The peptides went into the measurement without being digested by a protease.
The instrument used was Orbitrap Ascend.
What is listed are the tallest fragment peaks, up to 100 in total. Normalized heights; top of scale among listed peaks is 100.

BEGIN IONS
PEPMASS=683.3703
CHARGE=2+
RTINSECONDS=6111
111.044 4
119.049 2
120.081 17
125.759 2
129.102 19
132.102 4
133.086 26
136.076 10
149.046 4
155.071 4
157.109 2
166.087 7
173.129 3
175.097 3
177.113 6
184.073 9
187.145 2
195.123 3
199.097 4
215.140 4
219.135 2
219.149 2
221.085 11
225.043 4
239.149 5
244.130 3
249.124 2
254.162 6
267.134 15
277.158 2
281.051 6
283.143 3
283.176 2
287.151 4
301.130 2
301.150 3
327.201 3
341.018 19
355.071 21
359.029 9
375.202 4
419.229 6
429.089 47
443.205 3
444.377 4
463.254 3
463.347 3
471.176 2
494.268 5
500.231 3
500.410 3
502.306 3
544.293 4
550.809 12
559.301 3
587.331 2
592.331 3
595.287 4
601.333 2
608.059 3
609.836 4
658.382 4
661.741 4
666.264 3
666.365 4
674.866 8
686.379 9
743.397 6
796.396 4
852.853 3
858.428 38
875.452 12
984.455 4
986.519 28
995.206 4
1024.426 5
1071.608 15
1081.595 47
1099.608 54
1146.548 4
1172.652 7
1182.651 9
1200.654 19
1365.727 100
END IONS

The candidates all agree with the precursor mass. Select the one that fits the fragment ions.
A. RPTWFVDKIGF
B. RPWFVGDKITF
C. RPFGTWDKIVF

Option B.

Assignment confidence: confident, 99%
Labelled peaks: 1365.727 [precursor]; 1099.608 [b9]; 1081.595 [b9-H2O]; 858.428 [b7]; 986.519 [b8]; 1200.654 [b10]; 120.081 [imm. F]; 267.134 [y2]; 1071.608 [a9]; 1182.651 [b10-H2O]; 686.379 [b5]; 166.087 [y1]; 1172.652 [a10]; 743.397 [b6]; 254.162 [b2]; 658.382 [a5]; 301.150 [int. GDK]; 249.124 [y2-H2O]